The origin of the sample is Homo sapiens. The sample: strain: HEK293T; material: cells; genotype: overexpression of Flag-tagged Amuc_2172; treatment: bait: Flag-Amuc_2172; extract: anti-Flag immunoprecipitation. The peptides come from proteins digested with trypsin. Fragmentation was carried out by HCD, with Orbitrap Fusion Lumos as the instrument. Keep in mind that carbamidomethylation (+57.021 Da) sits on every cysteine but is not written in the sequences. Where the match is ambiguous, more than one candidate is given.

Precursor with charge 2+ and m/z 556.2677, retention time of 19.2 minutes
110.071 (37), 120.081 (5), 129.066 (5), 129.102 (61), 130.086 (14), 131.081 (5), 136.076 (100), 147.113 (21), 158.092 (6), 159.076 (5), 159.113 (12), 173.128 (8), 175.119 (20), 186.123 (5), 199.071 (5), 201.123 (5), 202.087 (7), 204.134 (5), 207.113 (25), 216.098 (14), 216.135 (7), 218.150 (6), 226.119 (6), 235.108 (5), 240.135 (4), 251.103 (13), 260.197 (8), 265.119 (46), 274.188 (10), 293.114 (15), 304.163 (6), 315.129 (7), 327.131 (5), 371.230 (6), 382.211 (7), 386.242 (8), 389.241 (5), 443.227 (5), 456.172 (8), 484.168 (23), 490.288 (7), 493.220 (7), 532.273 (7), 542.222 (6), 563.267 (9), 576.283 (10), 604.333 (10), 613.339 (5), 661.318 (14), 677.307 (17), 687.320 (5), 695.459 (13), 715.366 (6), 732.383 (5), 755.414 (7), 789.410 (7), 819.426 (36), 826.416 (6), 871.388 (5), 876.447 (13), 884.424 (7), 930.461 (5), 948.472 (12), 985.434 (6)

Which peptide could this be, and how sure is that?
- YESQNTELK [99%]

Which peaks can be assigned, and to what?
147.113: y1, 260.197: y2, 389.241: y3, 490.288: y4, 604.333: y5, 732.383: y6, 819.426: y7, 948.472: y8, 293.114: b2, 129.102: y1-H2O, 130.086: y1-NH3, 371.230: y3-H2O, 715.366: y6-NH3, 930.461: y8-H2O, 265.119: a2, 136.076: imm Y

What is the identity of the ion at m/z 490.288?
For m/z 490.288, the assignment is y4: the last 4 residues (TELK), charge 1+.

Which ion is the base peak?
Assignment for m/z 136.076: imm Y, i.e. the immonium ion of tyrosine.